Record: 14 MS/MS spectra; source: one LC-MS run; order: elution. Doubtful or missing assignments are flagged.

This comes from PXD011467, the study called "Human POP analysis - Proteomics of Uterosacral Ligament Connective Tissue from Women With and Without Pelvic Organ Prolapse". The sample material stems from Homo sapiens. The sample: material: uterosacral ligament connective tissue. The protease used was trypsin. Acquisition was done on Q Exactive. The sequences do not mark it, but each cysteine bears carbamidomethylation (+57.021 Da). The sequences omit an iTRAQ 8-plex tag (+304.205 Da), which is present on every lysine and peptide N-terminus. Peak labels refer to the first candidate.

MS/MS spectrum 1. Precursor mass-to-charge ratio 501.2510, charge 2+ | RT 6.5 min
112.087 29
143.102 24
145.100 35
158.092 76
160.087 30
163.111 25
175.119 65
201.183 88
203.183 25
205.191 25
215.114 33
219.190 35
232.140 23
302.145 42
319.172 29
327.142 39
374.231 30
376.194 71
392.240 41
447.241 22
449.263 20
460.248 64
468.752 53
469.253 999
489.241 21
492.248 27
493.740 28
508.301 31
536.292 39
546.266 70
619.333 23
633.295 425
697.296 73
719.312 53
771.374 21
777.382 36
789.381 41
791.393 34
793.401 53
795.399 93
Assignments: {"175.119": "y1+", "232.140": "y2+", "319.172": "y3+", "392.240": "b1+", "449.263": "b2+", "536.292": "b3+", "158.092": "y1-NH3+", "215.114": "y2-NH3+", "302.145": "y3-NH3+", "489.241": "y5-CH4SO+", "619.333": "b4-CH4SO+", "508.301": "a3+", "469.253": "p-CH4SO++", "492.248": "p-H2O++", "112.087": "R-NH3 immonium"}
Putative peptide: SGSM[Oxidation]SGR
Confidence: good
Competing matches: none
Bonds covered: 6 of 6; Organism: Homo sapiens

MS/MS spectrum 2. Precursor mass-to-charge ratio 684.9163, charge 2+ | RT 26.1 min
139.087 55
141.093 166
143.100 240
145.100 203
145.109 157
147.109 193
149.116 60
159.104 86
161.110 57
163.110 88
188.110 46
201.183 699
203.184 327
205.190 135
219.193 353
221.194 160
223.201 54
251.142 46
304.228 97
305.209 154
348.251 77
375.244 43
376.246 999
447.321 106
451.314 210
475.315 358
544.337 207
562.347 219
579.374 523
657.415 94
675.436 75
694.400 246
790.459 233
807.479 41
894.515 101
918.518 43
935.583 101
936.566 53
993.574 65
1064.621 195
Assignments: {"451.314": "y1+", "807.479": "y4+", "894.515": "y5+", "993.574": "y6+", "376.246": "b1+", "475.315": "b2+", "562.347": "b3+", "918.518": "b6+", "675.436": "y3-NH3+", "790.459": "y4-NH3+", "544.337": "b3-H2O+", "348.251": "a1+", "447.321": "a2+", "305.209": "whole tag"}
Putative peptide: AVSDQLK
Confidence: tentative
Competing matches: none

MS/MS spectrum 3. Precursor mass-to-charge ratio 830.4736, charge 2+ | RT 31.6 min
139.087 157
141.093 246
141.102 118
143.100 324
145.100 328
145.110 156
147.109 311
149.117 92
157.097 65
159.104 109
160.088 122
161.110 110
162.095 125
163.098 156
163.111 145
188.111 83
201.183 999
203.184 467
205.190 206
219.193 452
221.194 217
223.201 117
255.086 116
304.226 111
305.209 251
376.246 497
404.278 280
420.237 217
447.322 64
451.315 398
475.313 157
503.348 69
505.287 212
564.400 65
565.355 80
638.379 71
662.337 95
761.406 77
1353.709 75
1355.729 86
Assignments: {"451.315": "y1+", "376.246": "b1+", "475.313": "b2+", "638.379": "b3+", "447.322": "a2+"}
Putative peptide: AVYSIQNEK
Confidence: speculative
Competing matches: none

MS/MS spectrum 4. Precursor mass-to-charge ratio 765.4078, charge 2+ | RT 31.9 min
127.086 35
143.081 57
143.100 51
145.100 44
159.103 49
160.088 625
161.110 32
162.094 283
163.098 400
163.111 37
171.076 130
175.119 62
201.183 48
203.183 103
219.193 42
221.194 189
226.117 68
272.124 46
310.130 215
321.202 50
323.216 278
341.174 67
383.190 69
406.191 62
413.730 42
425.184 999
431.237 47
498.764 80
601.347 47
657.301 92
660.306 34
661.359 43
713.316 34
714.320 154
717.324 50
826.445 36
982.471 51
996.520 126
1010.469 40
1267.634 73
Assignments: -
Putative peptide: unassigned

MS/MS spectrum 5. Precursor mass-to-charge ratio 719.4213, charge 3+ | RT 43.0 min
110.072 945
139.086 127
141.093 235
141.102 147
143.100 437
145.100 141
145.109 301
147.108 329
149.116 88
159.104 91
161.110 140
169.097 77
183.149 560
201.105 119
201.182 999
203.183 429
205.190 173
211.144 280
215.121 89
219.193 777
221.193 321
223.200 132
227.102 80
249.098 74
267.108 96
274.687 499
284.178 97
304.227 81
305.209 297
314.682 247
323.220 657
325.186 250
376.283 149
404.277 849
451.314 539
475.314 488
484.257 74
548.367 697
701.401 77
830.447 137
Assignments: -
Putative peptide: unidentified

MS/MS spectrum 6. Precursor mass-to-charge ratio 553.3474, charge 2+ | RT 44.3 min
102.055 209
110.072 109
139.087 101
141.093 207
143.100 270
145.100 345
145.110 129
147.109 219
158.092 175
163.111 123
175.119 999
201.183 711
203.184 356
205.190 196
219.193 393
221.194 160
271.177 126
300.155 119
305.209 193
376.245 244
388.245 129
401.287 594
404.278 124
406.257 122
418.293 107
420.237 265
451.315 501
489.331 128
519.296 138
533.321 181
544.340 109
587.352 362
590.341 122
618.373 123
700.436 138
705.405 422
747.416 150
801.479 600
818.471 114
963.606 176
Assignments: {"175.119": "y1+", "401.287": "y3+", "587.352": "y5+", "700.436": "y6+", "406.257": "b1+", "705.405": "b4+", "158.092": "y1-NH3+", "271.177": "y2-NH3+", "544.340": "p-H2O++", "300.155": "int IAD"}
Putative peptide: TIADIIR
Confidence: tentative
Competing matches: none

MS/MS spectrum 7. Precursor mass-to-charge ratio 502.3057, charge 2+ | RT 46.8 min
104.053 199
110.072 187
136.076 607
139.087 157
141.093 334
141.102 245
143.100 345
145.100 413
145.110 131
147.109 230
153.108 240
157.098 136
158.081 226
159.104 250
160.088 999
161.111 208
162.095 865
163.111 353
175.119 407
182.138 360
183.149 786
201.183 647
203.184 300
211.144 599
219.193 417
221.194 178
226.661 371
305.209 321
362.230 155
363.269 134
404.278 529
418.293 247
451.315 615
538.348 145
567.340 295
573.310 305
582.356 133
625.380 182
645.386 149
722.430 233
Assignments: -
Putative peptide: unidentified

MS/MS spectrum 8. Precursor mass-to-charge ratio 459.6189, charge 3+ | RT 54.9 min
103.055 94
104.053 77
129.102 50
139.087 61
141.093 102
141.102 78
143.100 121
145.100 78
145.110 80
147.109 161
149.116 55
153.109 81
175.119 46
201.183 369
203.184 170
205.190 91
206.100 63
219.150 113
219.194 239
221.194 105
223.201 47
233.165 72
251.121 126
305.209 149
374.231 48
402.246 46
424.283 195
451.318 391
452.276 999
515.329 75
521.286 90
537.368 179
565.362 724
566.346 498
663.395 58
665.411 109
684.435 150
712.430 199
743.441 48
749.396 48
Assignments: -
Putative peptide: unidentified

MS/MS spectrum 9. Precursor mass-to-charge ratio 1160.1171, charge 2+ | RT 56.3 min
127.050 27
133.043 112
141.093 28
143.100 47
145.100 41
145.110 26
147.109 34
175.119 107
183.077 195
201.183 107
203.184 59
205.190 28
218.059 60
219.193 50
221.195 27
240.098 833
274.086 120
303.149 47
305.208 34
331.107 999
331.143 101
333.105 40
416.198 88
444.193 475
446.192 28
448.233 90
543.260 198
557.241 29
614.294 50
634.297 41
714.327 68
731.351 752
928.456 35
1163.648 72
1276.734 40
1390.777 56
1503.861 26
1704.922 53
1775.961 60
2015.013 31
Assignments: -
Putative peptide: no peptide assigned

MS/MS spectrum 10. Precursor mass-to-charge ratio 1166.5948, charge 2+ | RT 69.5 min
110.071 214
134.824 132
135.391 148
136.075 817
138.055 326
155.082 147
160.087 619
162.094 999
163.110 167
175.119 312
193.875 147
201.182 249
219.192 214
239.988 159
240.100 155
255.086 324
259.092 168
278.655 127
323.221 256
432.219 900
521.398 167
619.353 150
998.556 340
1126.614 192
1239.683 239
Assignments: -
Putative peptide: unknown

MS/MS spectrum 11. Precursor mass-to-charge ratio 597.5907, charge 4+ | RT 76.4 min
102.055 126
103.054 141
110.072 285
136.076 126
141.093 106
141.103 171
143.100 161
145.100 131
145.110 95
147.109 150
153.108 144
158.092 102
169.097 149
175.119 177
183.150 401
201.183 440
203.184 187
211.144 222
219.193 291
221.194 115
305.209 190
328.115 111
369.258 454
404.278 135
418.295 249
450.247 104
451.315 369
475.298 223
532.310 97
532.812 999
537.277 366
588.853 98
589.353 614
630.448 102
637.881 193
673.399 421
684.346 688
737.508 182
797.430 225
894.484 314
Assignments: -
Putative peptide: unknown

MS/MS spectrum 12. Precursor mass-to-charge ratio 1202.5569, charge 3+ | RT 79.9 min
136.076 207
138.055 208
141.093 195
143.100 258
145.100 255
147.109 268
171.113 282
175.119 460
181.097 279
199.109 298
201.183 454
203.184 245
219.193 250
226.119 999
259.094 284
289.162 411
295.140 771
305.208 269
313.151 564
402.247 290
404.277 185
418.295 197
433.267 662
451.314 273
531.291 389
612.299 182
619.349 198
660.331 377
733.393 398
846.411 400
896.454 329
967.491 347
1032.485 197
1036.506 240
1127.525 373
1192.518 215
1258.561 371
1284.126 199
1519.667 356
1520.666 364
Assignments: -
Putative peptide: unknown

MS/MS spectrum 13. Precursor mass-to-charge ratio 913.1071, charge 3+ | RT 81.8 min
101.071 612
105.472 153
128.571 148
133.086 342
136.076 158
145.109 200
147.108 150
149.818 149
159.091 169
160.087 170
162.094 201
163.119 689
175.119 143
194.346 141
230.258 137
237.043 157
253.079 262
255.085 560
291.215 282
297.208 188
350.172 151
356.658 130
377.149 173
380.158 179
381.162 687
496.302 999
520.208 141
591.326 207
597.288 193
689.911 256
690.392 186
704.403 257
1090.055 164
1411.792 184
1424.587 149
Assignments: -
Putative peptide: no confident match

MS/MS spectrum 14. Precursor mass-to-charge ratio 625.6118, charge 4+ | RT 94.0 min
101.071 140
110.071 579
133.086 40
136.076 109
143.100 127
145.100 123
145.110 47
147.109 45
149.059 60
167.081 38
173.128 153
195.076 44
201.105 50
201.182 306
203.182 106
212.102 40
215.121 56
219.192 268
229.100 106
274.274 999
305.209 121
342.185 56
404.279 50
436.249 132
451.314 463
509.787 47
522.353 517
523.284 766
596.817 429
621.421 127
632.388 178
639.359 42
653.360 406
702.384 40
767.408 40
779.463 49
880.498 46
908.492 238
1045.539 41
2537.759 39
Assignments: -
Putative peptide: unidentified